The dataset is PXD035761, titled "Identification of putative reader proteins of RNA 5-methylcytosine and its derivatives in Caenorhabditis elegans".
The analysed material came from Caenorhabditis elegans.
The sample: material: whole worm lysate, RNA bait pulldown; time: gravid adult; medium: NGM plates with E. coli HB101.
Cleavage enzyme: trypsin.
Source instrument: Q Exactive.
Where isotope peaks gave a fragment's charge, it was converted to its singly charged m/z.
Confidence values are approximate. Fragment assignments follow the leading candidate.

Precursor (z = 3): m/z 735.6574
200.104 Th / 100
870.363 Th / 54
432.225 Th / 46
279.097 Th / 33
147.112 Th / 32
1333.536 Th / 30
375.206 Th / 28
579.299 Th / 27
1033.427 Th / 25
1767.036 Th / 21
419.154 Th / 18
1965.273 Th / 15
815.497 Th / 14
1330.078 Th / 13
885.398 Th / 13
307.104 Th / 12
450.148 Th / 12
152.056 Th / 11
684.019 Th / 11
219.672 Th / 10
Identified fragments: y1 = 147.11 | y3 = 375.21 | y4 = 432.23 | y5 = 579.30 | y7 = 870.36 | y8 = 1033.43 | y11 = 1333.54 | b2 = 200.10
Peptide call: AQISTEELGDQYC(cam)MFGPMK
ID confidence: very likely
Modified residues: carbamidomethylation on C13; Elemental formula: C94H145N23O32S3; Monoisotopic mass: 2203.9588 Da; Share of listed intensity explained: 65%; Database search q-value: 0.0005; Protein's organism: Caenorhabditis elegans